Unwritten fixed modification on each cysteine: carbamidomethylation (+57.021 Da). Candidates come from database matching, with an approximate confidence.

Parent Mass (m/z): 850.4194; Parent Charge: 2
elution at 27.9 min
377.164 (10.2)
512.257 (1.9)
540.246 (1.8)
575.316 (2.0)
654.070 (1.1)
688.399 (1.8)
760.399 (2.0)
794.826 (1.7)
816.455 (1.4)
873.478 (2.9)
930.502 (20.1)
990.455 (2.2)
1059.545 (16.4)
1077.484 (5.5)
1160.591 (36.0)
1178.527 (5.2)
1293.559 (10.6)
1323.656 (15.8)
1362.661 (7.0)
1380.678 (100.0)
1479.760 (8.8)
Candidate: GYVGYTEGGQLTEAVR (confidence 0.99)
Mods: none
Calculated mass: 1698.8213 Da
Matched intensity: 81%
Bond coverage: 9 of 15
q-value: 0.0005
Residues the ladder does not order: G1-V3, T12-R16
Assigned peaks:
575.32	y5
688.40	y6
816.46	y7
873.48	y8
930.50	y9
1059.55	y10
1160.59	y11
1323.66	y12
1380.68	y13
540.25	b5
1362.66	y13-H2O

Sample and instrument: The biological material was derived from Arabidopsis thaliana. Sample details: material: rosette leaf, StrepTactin affinity eluate. Protease for the digest: trypsin. These spectra were measured on Q Exactive.